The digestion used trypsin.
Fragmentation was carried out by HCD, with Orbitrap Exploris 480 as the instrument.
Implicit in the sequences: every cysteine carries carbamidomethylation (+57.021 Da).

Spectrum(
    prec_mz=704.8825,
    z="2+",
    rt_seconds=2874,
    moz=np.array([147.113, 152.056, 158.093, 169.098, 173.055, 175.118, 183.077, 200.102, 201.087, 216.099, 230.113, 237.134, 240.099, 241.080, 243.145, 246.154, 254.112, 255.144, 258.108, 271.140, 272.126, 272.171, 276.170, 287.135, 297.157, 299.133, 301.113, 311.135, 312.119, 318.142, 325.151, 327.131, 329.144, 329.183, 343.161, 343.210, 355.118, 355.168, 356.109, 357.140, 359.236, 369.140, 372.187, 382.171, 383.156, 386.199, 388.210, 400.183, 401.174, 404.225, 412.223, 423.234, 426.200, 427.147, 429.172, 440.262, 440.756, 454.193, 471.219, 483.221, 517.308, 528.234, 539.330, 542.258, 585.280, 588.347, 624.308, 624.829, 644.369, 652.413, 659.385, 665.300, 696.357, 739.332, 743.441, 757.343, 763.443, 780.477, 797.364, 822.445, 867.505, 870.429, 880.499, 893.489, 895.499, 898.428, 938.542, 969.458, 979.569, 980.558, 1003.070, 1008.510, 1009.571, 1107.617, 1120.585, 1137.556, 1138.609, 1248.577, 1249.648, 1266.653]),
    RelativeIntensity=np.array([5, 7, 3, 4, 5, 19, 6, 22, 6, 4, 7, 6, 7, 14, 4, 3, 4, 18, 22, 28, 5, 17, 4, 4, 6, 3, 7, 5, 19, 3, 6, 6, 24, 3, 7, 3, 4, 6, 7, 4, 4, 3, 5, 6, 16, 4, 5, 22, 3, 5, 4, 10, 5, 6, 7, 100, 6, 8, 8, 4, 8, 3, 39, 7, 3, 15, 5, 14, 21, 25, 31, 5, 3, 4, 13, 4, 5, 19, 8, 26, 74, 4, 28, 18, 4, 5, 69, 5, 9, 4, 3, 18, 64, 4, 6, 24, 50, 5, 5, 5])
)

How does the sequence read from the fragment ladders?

The precursor sits at m/z 704.8825 with charge 2+, so the neutral mass is 1407.750 Da.

We read the y series from the C-terminus, starting from water plus a proton (19.018):
y1 175.118: +156.100 = R
y2 272.171: +97.053 = P
y3 343.210: +71.039 = A
y4 440.262: +97.052 = P
y5 539.330: +99.068 = V
y6 652.413: +113.083 = L/I
y7 780.477: +128.064 = Q
y8 867.505: +87.028 = S
y9 938.542: +71.037 = A
y10 1009.571: +71.029 = A
y11 1138.609: +129.038 = E
The whole peptide (MH+) lies 270.15 above the last y ion, matching a gap (could be N + R, in either order)

b ions, from the N-terminus, starting at a proton (1.007):
b 271.140: +270.133 = a gap (could be N + R, in either order)
b 400.183: +129.043 = E
b 471.219: +71.036 = A
b 542.258: +71.039 = A
b 757.343: +215.085 = a gap (could be N + T, or Q + S, in either order)
b 870.429: +113.086 = L/I

What the steps support is <270.133>EAASQLVPAPR; they leave the rest open. L stands for leucine or isoleucine, which have the same mass.

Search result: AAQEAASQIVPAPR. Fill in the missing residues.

Gap 270.133 -> AAQ (270.133)
The peptide's calculated mass is 1407.747 Da.

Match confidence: very strong
Identified fragments:
y1-NH3: 158.093
int. PA: 169.098
y1: 175.118
int. EA-H2O: 183.077
int. AQ: 200.102
int. EA: 201.087
int. SQ: 216.099
int. AAS: 230.113
int. QE-H2O: 240.099
a3: 243.145
b3-NH3: 254.112
y2-NH3: 255.144
int. QE: 258.108
b3: 271.140
int. EAA: 272.126
y2: 272.171
int. ASQ: 287.135
int. AQE-H2O: 311.135
int. AQE: 329.144
int. SQI: 329.183
y3: 343.210
a4: 372.187
b4-H2O: 382.171
b4-NH3: 383.156
b4: 400.183
y4-NH3: 423.234
y4: 440.262
b5-NH3: 454.193
b5: 471.219
y5: 539.330
b6: 542.258
y6: 652.413
precursor-NH3++: 696.357
b8-H2O: 739.332
b8: 757.343
y7-NH3: 763.443
y7: 780.477
y8: 867.505
b9: 870.429
y9: 938.542
y10: 1009.571
y11: 1138.609
y12-NH3: 1249.648